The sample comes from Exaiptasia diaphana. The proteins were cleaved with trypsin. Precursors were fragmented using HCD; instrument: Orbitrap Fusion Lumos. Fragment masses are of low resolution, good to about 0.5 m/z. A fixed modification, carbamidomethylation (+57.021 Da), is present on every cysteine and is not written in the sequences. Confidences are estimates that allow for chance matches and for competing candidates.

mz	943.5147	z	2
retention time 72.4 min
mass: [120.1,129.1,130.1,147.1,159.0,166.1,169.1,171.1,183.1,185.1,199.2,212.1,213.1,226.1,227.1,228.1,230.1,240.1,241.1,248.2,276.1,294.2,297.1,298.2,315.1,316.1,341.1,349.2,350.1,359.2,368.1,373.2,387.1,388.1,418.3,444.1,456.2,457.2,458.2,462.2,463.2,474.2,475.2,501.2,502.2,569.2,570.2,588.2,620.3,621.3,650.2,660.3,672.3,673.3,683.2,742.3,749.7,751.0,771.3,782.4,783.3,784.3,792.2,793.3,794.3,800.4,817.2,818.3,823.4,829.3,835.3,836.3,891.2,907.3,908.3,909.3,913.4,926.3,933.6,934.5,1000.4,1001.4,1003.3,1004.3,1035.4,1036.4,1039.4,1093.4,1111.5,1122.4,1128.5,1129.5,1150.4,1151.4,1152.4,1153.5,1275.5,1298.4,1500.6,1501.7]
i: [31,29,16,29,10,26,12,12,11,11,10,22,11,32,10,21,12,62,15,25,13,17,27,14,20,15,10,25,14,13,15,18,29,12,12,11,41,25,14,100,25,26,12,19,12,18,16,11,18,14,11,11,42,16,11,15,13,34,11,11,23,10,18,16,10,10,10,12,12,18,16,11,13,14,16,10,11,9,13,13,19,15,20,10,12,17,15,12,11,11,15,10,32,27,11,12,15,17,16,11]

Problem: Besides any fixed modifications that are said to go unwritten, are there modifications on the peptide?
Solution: No, none to report.

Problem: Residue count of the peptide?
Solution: It contains 17 residues.

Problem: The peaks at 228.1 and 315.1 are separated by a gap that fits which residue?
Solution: The spacing comes out at 87.0. That corresponds to serine (S), residue mass 87.0.

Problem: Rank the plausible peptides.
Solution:
* INSAPQFQSIQPIPAFK: 99%

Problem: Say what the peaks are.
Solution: y1 +K = 147.1 | y2 +F = 294.2 | y4 +PA = 462.2 | y6 +PI = 672.3 | y7 +Q = 800.4 | y8 +I = 913.4 | y9 +S = 1000.4 | y10 +Q = 1128.5 | y11 +F = 1275.5 | y13 +PQ = 1500.6 | y13^2 = 751.0 | b2 +IN = 228.1 | b3 +S = 315.1 | y7-18 = 782.4 | y7-17 = 783.3 | b3-18 = 297.1 | b4-18 = 368.1 | prec-18^2 = 934.5 | imm(F) = 120.1 | y4 M+1 = 463.2 | y6 M+1 = 673.3 | y7-17 M+1 = 784.3 | y9 M+1 = 1001.4 | y10 M+1 = 1129.5 | y13 M+1 = 1501.7

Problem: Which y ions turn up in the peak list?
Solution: y1, y2, y4, y6, y7, y8, y9, y10, y11 and y13.

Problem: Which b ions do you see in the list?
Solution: b2 and b3.

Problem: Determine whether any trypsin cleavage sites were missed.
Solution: There are none.